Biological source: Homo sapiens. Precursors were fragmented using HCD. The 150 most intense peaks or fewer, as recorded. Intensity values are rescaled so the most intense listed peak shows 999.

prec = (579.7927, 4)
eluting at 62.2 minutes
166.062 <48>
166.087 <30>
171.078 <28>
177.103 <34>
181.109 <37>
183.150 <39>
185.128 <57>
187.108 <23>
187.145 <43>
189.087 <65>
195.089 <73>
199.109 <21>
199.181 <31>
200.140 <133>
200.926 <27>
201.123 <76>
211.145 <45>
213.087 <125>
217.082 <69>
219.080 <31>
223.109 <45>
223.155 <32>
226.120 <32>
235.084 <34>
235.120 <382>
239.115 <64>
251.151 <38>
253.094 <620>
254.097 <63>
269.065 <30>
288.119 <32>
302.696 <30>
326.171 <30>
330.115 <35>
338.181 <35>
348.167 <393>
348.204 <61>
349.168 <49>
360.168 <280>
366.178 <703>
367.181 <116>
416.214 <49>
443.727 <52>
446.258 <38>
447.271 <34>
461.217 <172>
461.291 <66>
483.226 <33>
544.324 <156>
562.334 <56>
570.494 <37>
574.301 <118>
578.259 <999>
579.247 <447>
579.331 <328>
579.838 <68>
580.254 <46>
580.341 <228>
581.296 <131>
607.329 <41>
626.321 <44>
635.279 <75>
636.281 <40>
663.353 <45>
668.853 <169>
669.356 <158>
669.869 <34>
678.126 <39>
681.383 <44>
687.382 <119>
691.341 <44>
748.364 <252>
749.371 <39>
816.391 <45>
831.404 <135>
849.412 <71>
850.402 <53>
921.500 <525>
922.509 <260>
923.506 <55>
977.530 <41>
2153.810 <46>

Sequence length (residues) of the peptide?
The peptide has 21 residues.

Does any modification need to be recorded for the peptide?
No, nothing to report.

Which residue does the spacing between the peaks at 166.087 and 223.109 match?
Difference 57.022, in line with glycine (G) (residue mass 57.021).

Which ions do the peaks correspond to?
y1 = 166.087, int(IP-CO) = 183.150, int(SE-CO) = 189.087, int(HG) = 195.089, int(AK) = 200.140, int(IP) = 211.145, int(PD) = 213.087, int(SE) = 217.082, int(MS) = 219.080, y2 = 223.109, int(HL-CO) = 223.155, b2-H2O = 235.084, int(PH) = 235.120, int(TH) = 239.115, int(HL) = 251.151, b2 = 253.094, b2 13C = 254.097, int(SEA) = 288.119, int(DIP) = 326.171, a3 = 338.181, b3-H2O = 348.167, int(PHL) = 348.204, b3-H2O 13C = 349.168, y3 = 360.168, b3 = 366.178, b3 13C = 367.181, int(SEAK) = 416.214, y4 = 461.217, int(PHLI) = 461.291, int(PHLIT) = 562.334, y5 = 574.301, y12++ = 668.853, y12++ 13C = 669.356, y6 = 687.382, b6 = 691.341, b7 = 748.364, b7 13C = 749.371, b8-H2O = 831.404, b8 = 849.412, y8 = 921.500, y8 13C = 922.509, y8 13C2 = 923.506

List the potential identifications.
HDIPDLGTMSEAKPHLITHGF [0.99]